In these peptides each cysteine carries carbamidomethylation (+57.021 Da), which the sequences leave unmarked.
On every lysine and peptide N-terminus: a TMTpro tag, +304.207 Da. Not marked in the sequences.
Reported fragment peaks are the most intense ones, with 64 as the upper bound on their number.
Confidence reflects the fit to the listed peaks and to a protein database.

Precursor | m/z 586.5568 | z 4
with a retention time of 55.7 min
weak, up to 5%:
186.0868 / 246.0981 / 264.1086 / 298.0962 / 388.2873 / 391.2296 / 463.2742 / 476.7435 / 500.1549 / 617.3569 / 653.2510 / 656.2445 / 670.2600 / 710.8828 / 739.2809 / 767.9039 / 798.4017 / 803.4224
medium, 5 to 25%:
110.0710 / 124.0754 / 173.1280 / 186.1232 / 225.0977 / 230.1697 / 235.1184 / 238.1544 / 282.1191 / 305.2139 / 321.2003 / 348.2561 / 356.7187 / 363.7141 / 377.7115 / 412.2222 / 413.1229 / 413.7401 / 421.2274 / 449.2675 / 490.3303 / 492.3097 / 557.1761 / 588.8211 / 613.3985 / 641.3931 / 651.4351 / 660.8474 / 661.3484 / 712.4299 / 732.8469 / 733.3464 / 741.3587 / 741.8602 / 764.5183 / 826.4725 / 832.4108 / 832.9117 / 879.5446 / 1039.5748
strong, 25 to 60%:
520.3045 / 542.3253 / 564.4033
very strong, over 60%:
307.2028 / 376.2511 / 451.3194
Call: APS[+79.9663]VANVGSHCDLSLK
Probability correct: 0.99
Next best: nothing close
Modified residues: phosphorylation on S3 | Elemental formula: C85[13C]14H166N23[15N]4O33PS | Mass error: +1.3 ppm | Bonds covered: 9 of 15 | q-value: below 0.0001 | Protein: Filamin-A (FLNA, P21333) | Stretches of unproven order: P2-V7, G8-S9
Peak assignments:
ion	m/z
imm H	110.0710
internal-AN	186.0868
internal-SH	225.0977
internal-GSH-H2O	264.1086
internal-GSH	282.1191
internal-HC	298.0962
whole tag	305.2139
a1+	348.2561
b1+	376.2511
internal-HCD	413.1229
y1+	451.3194
internal-SHCD	500.1549
b3-H3PO4+	542.3253
y2+	564.4033
y7++	588.8211
b4-H3PO4+	641.3931
y3+	651.4351
y9++	660.8474
y9++ isotope	661.3484
b5-H3PO4+	712.4299
b12-H3PO4++	741.3587
b12-H3PO4++ isotope	741.8602
y4+	764.5183
b6-H3PO4+	826.4725
y5+	879.5446
y6+	1039.5748

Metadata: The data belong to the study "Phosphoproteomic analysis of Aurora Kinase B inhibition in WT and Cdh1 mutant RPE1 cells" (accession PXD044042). The sample was taken from Homo sapiens. Sample conditions: strain: RPE1; material: cells; tmt mix: wild type and Cdh1 mutant, barasertib and untreated. Digestion: trypsin. Instrument: Orbitrap Eclipse, HCD.